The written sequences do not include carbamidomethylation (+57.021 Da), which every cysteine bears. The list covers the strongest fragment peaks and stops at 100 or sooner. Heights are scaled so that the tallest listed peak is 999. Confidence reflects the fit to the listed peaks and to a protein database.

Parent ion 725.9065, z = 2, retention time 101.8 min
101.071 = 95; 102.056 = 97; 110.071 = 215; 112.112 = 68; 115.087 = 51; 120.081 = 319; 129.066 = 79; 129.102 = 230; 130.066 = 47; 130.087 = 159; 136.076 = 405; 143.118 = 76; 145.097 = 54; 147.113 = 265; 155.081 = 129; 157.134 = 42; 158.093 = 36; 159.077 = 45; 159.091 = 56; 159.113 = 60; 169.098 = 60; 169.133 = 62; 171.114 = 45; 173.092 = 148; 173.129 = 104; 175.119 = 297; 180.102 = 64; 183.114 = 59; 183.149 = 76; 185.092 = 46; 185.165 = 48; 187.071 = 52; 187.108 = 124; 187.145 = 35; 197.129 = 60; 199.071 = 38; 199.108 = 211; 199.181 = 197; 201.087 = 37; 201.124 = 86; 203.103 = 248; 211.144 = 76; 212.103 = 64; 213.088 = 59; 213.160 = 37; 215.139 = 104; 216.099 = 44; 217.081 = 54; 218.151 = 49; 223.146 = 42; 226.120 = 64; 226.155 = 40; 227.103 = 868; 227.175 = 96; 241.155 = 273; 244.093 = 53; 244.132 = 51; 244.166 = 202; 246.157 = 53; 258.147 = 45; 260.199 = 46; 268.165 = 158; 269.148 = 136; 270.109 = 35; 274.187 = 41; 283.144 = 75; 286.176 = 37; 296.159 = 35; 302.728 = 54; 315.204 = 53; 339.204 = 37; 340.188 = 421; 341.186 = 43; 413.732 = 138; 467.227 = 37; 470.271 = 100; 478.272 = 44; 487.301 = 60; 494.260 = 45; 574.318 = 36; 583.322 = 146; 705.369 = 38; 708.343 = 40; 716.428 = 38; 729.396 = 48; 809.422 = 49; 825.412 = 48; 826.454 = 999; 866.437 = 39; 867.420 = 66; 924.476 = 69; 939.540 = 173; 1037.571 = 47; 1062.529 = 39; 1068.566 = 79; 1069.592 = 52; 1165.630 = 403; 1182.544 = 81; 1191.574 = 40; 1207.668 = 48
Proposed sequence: ATLPELPNQAAVAR, 99%
Explained intensity: 34%; Cleavages seen: 8 of 13; Source protein: F-box/WD repeat-containing protein lin-23 (lin-23, Q09990); Observed mass: 1449.798 Da
Annotation: imm(Q) = 101.071, imm(E) = 102.056, a2+ = 145.097, b2-H2O+ = 155.081, y1-NH3+ = 158.093, b2+ = 173.092, y1+ = 175.119, y2+ = 246.157, b3-H2O+ = 268.165, b3+ = 286.176, LPE internal = 340.188, y8++ = 413.732, y9++ = 470.271, y5+ = 487.301, b5-H2O+ = 494.260, y11-H2O++ = 574.318, y11++ = 583.322, y7+ = 729.396, y8-NH3+ = 809.422, y8+ = 826.454, y9+ = 939.540, y11+ = 1165.630

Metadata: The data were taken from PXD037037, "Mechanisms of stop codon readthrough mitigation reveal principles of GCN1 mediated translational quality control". The study's record names Caenorhabditis elegans and Homo sapiens. For digestion, trypsin was used. Acquisition: HCD on Q Exactive HF.